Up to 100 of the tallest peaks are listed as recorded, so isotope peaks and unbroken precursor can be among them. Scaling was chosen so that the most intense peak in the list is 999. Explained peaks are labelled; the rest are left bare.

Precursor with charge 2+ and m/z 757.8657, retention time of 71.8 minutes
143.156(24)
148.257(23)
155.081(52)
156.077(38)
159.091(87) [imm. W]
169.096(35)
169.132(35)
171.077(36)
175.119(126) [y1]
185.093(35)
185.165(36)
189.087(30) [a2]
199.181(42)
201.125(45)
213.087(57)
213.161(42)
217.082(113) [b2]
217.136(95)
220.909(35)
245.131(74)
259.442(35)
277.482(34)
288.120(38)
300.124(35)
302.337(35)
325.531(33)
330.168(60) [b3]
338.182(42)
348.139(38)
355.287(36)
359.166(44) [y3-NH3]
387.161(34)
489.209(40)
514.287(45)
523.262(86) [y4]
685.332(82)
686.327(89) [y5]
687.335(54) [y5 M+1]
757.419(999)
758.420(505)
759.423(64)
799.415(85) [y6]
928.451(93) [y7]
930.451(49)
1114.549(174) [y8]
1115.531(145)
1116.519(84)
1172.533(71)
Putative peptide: TDIAWELYFNSR
Match confidence: high
Runners-up: n/a
Elemental formula: C70H99N17O21; Theoretical neutral mass: 1513.7201 Da; Explained intensity: 25%; Backbone bonds with an ion: 8 of 11; Protein match: Protein MKT1 (MMYC01_203177, A0A175W2R9); Location: 103-114; Organism: Madurella mycetomatis; Observed mass: 1513.717 Da

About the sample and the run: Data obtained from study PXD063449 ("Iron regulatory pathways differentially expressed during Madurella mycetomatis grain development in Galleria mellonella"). Organism: Madurella mycetomatis. Experimental condition: strain: MM55; material: mycelia; treatment: iron limitation; time: 7 days; medium: iron-deplete yeast nitrogen base with glucose and glutamine, pH 6.5; extract: SDS lysate, FASP tryptic digest. Protease: trypsin. These are HCD spectra acquired on Q Exactive.